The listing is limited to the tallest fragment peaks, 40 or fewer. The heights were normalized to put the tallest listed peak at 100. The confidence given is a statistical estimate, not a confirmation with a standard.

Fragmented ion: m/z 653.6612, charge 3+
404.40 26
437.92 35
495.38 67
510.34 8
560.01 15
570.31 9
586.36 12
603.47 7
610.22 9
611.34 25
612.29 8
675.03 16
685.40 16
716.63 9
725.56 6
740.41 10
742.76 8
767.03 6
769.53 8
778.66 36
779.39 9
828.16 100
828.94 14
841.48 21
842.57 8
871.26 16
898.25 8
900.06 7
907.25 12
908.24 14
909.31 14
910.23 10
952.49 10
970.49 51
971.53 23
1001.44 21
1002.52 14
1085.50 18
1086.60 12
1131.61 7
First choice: [+304.2054]-VAGRADDETETTFSR
Probability correct: 99%
Elemental formula: C74[13C]7H131N24[15N]O31
Theoretical neutral mass: 1957.9648 Da
Mass error: -1.5 ppm
Explained intensity: 60%
Cleavages seen: 8 of 14
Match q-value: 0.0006
Annotation:
- b1, 404.40
- b6(2+), 437.92
- b7(2+), 495.38
- y4, 510.34
- b8(2+), 560.01
- b9(2+), 610.22
- y5, 611.34
- y5 M+1, 612.29
- b10(2+), 675.03
- b11-18(2+), 716.63
- b11(2+), 725.56
- y6, 740.41
- y13(2+), 742.76
- b12-18(2+), 767.03
- y14-18(2+), 769.53
- y14(2+), 778.66
- y7, 841.48
- y7 M+1, 842.57
- y8-18, 952.49
- y8, 970.49
- y8 M+1, 971.53
- y9, 1085.50
- y9 M+1, 1086.60

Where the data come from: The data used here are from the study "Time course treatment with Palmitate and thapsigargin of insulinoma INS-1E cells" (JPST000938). Sample from Rattus rattus. Experimental condition: material: INS-1E insulinoma cells; strain: INS-1E. Digested with trypsin. Mass spectrometer: LTQ Orbitrap Velos. Fragmentation method: CID. Fragment tolerance: 0.5 m/z.